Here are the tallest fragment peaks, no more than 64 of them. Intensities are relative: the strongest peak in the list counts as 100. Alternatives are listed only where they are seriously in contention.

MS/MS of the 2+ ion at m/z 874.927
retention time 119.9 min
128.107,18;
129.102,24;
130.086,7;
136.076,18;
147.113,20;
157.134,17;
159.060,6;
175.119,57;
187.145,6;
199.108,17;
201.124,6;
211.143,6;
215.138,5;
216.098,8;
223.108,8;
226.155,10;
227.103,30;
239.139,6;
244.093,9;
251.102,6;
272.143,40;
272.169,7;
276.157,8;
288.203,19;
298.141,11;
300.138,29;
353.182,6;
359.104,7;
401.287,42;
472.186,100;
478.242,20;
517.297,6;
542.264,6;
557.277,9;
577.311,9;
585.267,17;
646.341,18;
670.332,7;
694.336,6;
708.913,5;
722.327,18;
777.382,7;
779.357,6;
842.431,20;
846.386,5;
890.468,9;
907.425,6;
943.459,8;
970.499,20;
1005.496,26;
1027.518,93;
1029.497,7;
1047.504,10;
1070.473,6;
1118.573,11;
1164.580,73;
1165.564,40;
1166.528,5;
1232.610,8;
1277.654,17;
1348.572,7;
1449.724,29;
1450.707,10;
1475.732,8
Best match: [Delta:H(2)C(2)]-IC[Carbamidomethyl]GDIHGQYYDLLR (probable, 90%)
Mods: an acetaldehyde adduct on the N-terminus and carbamidomethylation on C2
Theoretical neutral mass: 1747.8352 Da
Bonds covered: 10 of 13
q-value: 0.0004
Measured neutral mass: 1747.839 Da
Residues whose order the peaks leave open: I1-C2, G3-D4, Y10-D11
Assigned peaks:
| m/z | ion |
|---|---|
| 136.076 | imm(Y) |
| 175.119 | y1 |
| 272.143 | a2 |
| 288.203 | y2 |
| 300.138 | b2 |
| 401.287 | y3 |
| 472.186 | b4 |
| 557.277 | a5 |
| 585.267 | b5 |
| 694.336 | a6 |
| 722.327 | b6 |
| 779.357 | b7 |
| 842.431 | y6 |
| 970.499 | y7 |
| 1027.518 | y8 |
| 1070.473 | b9 |
| 1164.580 | y9 |
| 1277.654 | y10 |
| 1348.572 | b11 |
| 1449.724 | y12 |

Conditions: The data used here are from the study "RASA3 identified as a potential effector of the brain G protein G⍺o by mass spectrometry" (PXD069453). Sample origin: Mus musculus. The sample: material: whole brain lysate immunoprecipitate; treatment: anti-Gαo IP, GDP; dose: 100 µM nucleotide; extract: gel plug in-gel tryptic digest. Protease used: trypsin. Spectra from Q Exactive Plus, fragmentation method HCD.